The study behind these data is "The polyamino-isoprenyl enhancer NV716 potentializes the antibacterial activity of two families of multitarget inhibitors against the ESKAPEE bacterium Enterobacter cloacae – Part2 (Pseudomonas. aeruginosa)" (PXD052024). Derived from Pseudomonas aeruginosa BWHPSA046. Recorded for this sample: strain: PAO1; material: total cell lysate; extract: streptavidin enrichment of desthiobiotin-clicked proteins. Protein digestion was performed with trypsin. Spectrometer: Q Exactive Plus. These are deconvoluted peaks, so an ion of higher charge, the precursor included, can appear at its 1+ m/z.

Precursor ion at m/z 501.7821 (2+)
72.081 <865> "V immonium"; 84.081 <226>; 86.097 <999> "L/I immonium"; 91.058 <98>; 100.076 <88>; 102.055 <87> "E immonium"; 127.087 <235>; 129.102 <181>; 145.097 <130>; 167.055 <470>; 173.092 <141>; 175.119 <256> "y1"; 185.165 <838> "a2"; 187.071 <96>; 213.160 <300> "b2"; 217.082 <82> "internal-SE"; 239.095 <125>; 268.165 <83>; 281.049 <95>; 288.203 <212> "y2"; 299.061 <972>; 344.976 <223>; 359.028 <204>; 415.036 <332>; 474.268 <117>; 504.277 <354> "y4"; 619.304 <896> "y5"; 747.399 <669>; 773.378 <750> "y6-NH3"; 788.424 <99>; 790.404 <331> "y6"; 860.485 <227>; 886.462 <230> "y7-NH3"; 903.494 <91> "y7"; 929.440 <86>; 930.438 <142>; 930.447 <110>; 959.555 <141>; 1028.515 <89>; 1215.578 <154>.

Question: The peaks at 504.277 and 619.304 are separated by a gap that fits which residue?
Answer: A residue mass of 115.027, that of aspartate (D), matches the observed gap of 115.027.

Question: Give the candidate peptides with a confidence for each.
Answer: VLK[Carbamyl]DSELR (90%)

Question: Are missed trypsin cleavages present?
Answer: None.

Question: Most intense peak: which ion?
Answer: The signal at m/z 86.097 is annotated L/I immonium: the immonium ion of leucine or isoleucine.